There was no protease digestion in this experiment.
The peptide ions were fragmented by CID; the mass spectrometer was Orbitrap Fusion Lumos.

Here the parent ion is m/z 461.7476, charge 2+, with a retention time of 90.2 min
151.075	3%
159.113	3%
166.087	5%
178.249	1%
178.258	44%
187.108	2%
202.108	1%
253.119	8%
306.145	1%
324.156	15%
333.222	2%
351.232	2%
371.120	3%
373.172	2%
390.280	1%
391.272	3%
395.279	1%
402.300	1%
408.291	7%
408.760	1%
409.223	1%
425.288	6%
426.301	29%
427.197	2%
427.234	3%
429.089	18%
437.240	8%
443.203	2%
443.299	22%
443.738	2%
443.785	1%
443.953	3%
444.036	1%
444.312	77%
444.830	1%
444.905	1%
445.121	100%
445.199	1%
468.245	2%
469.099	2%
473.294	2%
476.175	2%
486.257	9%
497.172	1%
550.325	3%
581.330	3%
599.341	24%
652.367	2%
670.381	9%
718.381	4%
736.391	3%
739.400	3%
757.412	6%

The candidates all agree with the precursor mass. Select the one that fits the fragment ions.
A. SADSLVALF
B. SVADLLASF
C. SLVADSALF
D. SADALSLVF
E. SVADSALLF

Best fit: B

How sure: 0.99
Interpreted peaks: 599.34 b6, 324.16 y3, 486.26 b5, 670.38 b7, 437.24 y4, 253.12 y2, 757.41 b8, 166.09 y1, 718.38 y7-H2O, 550.33 y5, 736.39 y7, 581.33 b6-H2O, 159.11 a2, 739.40 b8-H2O, 373.17 b4, 468.25 b5-H2O, 652.37 b7-H2O, 187.11 b2, 306.15 y3-H2O